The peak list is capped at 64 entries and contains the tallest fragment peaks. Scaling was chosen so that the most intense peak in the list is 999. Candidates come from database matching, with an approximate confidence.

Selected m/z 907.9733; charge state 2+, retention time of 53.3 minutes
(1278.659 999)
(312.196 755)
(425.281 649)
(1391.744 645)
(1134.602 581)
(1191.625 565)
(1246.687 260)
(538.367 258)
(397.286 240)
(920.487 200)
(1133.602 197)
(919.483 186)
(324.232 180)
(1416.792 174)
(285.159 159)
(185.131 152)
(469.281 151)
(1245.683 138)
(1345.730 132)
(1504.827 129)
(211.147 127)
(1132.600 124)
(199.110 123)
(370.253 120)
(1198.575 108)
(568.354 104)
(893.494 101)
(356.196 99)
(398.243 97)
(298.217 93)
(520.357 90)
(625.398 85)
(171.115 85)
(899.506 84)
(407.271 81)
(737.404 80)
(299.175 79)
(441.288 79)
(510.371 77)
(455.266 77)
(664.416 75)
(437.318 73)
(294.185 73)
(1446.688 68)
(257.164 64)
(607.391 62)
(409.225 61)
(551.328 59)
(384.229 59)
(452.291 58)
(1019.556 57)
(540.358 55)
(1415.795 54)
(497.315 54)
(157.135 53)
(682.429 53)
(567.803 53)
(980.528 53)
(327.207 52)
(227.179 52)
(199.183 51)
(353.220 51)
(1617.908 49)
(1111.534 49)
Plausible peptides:
- IALATFSTYTQEQVDK (confidence 0.90)
Mods: none
Calculated mass: 1813.9098 Da
Error: +12.3 ppm
Explained intensity: 6%
Bonds covered: 5 of 15
Protein match: Aldehyde-alcohol dehydrogenase (adhE, A0ABS7V234)
Organism: Leuconostoc gelidum
What each peak is: b2 (185.131), y10 (1198.575), b3 (298.217), y12 (1446.688), b5-H2O (452.291), a2 (157.135), y9 (1111.534)
Further peaks fit a co-eluting peptide: TPLIISGPGSGVSQLYAR (2+), giving b2 (199.110), b3 (312.196), y3 (409.225), b4 (425.281), b5 (538.367), b6 (625.398), y6 (737.404), y8 (893.494), y9 (980.528), y11 (1134.602), y12 (1191.625), y13 (1278.659), y14 (1391.744), y15 (1504.827), y16 (1617.908)

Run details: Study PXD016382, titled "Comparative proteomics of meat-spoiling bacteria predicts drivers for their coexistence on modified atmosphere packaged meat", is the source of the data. The sample: material: bacterial cells; medium: meat simulation medium; time: exponential growth phase. Proteolysis: trypsin. The mass spectrometer used was Q Exactive HF-X, with HCD as the fragmentation method.